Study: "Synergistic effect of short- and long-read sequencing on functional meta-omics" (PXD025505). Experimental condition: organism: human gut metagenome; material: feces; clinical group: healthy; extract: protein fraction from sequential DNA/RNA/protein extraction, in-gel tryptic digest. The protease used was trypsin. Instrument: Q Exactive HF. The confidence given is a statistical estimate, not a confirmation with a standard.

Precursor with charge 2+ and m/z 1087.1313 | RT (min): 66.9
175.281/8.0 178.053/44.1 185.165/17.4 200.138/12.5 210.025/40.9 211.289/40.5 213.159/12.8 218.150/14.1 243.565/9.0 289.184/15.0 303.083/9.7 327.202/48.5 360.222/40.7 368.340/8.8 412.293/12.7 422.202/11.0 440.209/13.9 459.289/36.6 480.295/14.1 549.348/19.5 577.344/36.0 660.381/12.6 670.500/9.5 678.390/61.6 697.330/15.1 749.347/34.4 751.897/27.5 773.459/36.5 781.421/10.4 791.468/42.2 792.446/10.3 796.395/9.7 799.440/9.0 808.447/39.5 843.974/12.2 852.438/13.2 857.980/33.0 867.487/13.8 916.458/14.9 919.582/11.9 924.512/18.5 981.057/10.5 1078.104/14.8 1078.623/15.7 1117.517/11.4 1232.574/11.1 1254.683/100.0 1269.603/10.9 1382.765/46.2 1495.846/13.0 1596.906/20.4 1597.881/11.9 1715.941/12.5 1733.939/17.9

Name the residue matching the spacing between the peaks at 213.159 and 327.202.
The separation is 114.043, consistent with asparagine (N) at residue mass 114.043.

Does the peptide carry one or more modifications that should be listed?
None.

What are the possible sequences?
VINIHTIKPLDEELVVAAAK, probability 99%

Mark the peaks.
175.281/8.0[?] 178.053/44.1[?] 185.165/17.4[a2] 200.138/12.5[y2-H2O] 210.025/40.9[?] 211.289/40.5[?] 213.159/12.8[b2] 218.150/14.1[y2] 243.565/9.0[?] 289.184/15.0[y3] 303.083/9.7[?] 327.202/48.5[b3] 360.222/40.7[y4] 368.340/8.8[?] 412.293/12.7[?] 422.202/11.0[?] 440.209/13.9[?] 459.289/36.6[y5] 480.295/14.1[?] 549.348/19.5[a5] 577.344/36.0[b5] 660.381/12.6[b6-H2O] 670.500/9.5[?] 678.390/61.6[b6] 697.330/15.1[int(PLDEEL)] 749.347/34.4[?] 751.897/27.5[b13^2+] 773.459/36.5[b7-H2O] 781.421/10.4[?] 791.468/42.2[b7] 792.446/10.3[?] 796.395/9.7[?] 799.440/9.0[b14-H2O^2+] 808.447/39.5[b14^2+] 843.974/12.2[?] 852.438/13.2[?] 857.980/33.0[b15^2+] 867.487/13.8[y16^2+] 916.458/14.9[?] 919.582/11.9[b8] 924.512/18.5[?] 981.057/10.5[y18^2+] 1078.104/14.8[parent-H2O^2+] 1078.623/15.7[parent-NH3^2+] 1117.517/11.4[?] 1232.574/11.1[?] 1254.683/100.0[y12] 1269.603/10.9[?] 1382.765/46.2[y13] 1495.846/13.0[y14] 1596.906/20.4[y15] 1597.881/11.9[b14-H2O] 1715.941/12.5[y16-H2O] 1733.939/17.9[y16]